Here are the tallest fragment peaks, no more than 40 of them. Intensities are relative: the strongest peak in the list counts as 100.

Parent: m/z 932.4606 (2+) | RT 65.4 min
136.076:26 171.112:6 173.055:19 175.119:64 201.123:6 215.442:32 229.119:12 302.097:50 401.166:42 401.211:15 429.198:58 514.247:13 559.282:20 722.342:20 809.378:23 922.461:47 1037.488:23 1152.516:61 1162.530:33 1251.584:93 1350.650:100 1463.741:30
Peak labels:
imm Y: 136.08
b2: 173.06
y1: 175.12
internal-LS: 201.12
internal-EV: 229.12
b3: 302.10
b4: 401.17
y3: 401.21
internal-VVDD: 429.20
b5: 514.25
y5: 559.28
y6: 722.34
y7: 809.38
y8: 922.46
y9: 1037.49
y10: 1152.52
y11: 1251.58
y12: 1350.65
y13: 1463.74
Candidates:
1. GDEVIVVDDLSYGTPER, 90%
Chemical formula: C80H126N20O31; Precursor mass error: +9.0 ppm; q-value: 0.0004; Measured neutral mass: 1862.907 Da; Order not shown by the fragments: G1-D2, G13-T14, P15-E16

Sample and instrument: Proteolysis: trypsin. Run on Q Exactive.